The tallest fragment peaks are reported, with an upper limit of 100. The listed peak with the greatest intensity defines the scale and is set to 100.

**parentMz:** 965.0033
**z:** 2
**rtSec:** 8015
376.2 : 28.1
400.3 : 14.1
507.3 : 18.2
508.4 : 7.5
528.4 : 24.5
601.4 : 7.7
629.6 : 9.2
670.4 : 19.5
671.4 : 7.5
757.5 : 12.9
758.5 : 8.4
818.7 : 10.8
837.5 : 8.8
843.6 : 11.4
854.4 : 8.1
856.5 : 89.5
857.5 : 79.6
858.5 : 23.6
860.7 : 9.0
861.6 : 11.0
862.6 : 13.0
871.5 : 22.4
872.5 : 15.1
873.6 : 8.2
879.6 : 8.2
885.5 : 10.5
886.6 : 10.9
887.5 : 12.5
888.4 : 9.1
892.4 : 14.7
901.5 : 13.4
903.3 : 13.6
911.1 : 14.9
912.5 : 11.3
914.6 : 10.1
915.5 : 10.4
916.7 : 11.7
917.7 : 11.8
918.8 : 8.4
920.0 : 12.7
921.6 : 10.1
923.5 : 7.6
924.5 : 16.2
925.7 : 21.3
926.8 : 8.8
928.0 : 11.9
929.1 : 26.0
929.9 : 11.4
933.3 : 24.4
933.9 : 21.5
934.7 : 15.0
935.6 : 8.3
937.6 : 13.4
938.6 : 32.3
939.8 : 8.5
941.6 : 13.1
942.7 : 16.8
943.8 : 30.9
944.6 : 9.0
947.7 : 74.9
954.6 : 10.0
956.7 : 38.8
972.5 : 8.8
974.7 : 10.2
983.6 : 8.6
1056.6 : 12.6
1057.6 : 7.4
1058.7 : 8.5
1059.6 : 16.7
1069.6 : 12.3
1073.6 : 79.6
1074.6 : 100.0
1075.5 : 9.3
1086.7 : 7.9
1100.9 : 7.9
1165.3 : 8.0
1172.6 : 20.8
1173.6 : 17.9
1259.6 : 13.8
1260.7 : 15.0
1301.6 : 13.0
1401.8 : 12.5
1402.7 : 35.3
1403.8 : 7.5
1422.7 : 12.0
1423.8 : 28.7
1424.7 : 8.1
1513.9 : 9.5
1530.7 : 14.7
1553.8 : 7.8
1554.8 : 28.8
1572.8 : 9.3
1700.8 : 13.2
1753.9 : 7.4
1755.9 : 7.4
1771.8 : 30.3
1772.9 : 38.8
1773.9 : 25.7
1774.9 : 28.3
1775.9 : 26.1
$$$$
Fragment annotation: 376.2 (y1 +K[TMT6plex]) | 507.3 (y2 +M) | 670.4 (y3 +Y) | 856.5 (y4 +W) | 1058.7 (y6 +SD) | 1172.6 (y7 +N) | 1401.8 (y9 +TQ) | 400.3 (b2 +[TMT6plex]-GL) | 528.4 (b3 +Q) | 757.5 (b5 +TQ) | 871.5 (b6 +N) | 1073.6 (b8 +SD) | 1259.6 (b9 +W) | 1422.7 (b10 +Y) | 1553.8 (b11 +M) | 601.4 (a4) | 508.4 (y2 13C) | 671.4 (y3 13C) | 872.5 (b6 13C) | 1173.6 (y7 13C)
Peptide candidates: {"[TMT6plex]-GLQTQNSDWYMK[TMT6plex]": "very high"}
Mods: a TMT 6/10/11-plex tag on the N-terminus and a TMT 6/10/11-plex tag on K12
Matched intensity: 24%
Bonds covered: 8 of 11
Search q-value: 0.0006
Residues whose order the peaks leave open: G1-L2, T4-Q5, S7-D8

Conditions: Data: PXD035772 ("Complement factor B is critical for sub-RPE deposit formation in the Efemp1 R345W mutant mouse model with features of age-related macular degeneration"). The sample comes from Mus musculus. The study tests whether alternative complement pathway factor B (Cfb) is needed for sub-RPE deposit formation in Efemp1 R345W knock-in mice, a model with features of age-related macular degeneration. Eye proteomes from aged mice of different genotypes were compared by TMT11 multiplexed quantitative proteomics. All runs are fractions of one pooled labelled sample. Whole eyes minus lens; reduction, alkylation, ethanol-chloroform precipitation, trypsin digestion, TMT11 labelling, pooled, high-pH reversed-phase fractionation into 12 fractions, SPS-MS3 on Orbitrap Fusion Lumos. The peptides result from digestion with trypsin. Fragmentation: CID; instrument: Orbitrap Fusion Lumos. MS2 resolution: low (0.5 m/z tolerance).